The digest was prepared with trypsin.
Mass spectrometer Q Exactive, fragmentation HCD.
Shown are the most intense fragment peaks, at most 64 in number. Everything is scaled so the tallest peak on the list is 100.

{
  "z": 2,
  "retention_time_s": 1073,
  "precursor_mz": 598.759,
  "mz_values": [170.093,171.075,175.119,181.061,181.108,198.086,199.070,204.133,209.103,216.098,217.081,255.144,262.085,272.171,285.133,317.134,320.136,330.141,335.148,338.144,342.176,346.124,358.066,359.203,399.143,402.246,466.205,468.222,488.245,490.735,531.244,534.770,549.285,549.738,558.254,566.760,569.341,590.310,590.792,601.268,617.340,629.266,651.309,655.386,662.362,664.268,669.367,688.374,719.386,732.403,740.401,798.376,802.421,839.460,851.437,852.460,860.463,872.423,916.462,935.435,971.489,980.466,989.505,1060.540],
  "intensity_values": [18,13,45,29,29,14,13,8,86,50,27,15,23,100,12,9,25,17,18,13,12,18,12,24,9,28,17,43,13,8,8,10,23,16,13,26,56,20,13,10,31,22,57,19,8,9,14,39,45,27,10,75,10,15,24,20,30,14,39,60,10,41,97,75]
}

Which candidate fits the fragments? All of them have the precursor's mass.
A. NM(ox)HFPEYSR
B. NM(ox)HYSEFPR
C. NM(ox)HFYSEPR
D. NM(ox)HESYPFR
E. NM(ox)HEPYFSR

The peptide is NM(ox)HFYSEPR (C).

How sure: 0.99
Fragment annotation:
ion	m/z
y2	272.171
y6	798.376
y7	935.435
y5	651.309
y1	175.119
y7++	468.222
precursor-CH4SO++	566.760
b2	262.085
b3-CH4SO	335.148
y2-NH3	255.144
b2-CH4SO	198.086
y4	488.245
b3	399.143
Likely co-fragmented peptide: HAEQYPIPSR (2+, m/z 599.31): b2 209.103, b3 338.144, y3 359.203, b4 466.205, y5 569.341, b5 629.266, y6 732.403, y7 860.463, y8 989.505, y9 1060.540